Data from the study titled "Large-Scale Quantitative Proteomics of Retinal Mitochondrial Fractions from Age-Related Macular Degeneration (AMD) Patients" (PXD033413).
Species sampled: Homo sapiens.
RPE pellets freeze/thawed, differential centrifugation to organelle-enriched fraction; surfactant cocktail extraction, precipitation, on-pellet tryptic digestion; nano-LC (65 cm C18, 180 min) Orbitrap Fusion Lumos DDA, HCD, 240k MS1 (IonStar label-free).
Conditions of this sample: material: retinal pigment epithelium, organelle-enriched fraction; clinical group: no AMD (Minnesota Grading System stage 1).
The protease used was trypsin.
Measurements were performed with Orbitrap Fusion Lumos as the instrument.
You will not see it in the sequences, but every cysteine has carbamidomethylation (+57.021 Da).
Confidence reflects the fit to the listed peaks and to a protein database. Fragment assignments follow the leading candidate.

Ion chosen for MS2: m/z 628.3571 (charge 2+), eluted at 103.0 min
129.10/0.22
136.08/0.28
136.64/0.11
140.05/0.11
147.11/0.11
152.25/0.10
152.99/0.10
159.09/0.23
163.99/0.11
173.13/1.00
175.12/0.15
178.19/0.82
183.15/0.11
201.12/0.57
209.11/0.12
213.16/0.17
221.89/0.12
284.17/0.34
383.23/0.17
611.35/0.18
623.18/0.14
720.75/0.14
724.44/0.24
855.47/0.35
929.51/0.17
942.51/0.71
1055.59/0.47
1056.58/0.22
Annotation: [(147.11, "y1"), (284.17, "y2"), (383.23, "y3"), (611.35, "y5"), (724.44, "y6"), (855.47, "y7"), (942.51, "y8"), (1055.59, "y9"), (201.12, "b2"), (129.10, "y1-H2O"), (173.13, "a2"), (213.16, "LV internal")]
What it could be:
- SLLSMLVEVHK, probability 99%
Mass error: -0.8 ppm; Intensity explained: 60%; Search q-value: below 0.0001; From protein: Carboxypeptidase D (CPD, O75976); Location: 1203-1213; Protein's organism: Homo sapiens